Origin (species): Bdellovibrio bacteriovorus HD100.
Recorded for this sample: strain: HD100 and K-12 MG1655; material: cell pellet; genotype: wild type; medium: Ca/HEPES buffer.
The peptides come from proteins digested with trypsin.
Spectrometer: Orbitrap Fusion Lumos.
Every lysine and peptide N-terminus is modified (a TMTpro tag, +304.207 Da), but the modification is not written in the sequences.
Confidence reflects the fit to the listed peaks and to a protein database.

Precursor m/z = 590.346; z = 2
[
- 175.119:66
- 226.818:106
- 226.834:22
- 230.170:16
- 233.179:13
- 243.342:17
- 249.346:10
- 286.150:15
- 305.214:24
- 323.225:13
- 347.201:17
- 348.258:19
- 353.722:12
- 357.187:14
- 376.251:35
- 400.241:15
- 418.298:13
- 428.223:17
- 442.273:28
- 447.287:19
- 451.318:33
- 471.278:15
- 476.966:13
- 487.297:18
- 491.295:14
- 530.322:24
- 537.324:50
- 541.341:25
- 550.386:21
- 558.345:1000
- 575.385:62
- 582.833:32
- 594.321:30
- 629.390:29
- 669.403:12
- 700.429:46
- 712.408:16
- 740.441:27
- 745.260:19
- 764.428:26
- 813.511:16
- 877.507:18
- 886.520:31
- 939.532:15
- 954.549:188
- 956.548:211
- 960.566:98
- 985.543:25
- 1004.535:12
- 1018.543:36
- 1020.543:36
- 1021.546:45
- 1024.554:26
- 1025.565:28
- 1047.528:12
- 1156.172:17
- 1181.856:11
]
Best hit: AAM(ox)VALQR, very likely
Modified residues: oxidation on M3
Formula: C44[13C]7H91N13[15N]2O14S
Calculated monoisotopic mass: 1178.6766 Da
Matched intensity: 50%
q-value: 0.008
Protein match: Flagellar motor stator protein MotA (B9G79_03130, A0A1Z3N593)
Protein positions: 244-251
Precursor neutral mass: 1178.677 Da
Stretches of unproven order: none
Peak annotations:
[
- 175.119:66 (y1)
- 226.818:106 (?)
- 226.834:22 (?)
- 230.170:16 (?)
- 233.179:13 (?)
- 243.342:17 (?)
- 249.346:10 (?)
- 286.150:15 (y2-NH3)
- 305.214:24 (tag ion)
- 323.225:13 (?)
- 347.201:17 (?)
- 348.258:19 (a1)
- 353.722:12 (?)
- 357.187:14 (?)
- 376.251:35 (b1)
- 400.241:15 (?)
- 418.298:13 (?)
- 428.223:17 (?)
- 442.273:28 (?)
- 447.287:19 (b2)
- 451.318:33 (?)
- 471.278:15 (?)
- 476.966:13 (?)
- 487.297:18 (y4)
- 491.295:14 (?)
- 530.322:24 (b3-CH4SO)
- 537.324:50 (?)
- 541.341:25 (?)
- 550.386:21 (?)
- 558.345:1000 (prec-CH4SO++)
- 575.385:62 (?)
- 582.833:32 (?)
- 594.321:30 (b3)
- 629.390:29 (b4-CH4SO)
- 669.403:12 (y6-CH4SO)
- 700.429:46 (b5-CH4SO)
- 712.408:16 (?)
- 740.441:27 (y7-CH4SO)
- 745.260:19 (?)
- 764.428:26 (b5)
- 813.511:16 (b6-CH4SO)
- 877.507:18 (b6)
- 886.520:31 (?)
- 939.532:15 (?)
- 954.549:188 (?)
- 956.548:211 (?)
- 960.566:98 (?)
- 985.543:25 (?)
- 1004.535:12 (?)
- 1018.543:36 (?)
- 1020.543:36 (?)
- 1021.546:45 (?)
- 1024.554:26 (?)
- 1025.565:28 (?)
- 1047.528:12 (?)
- 1156.172:17 (?)
- 1181.856:11 (?)
]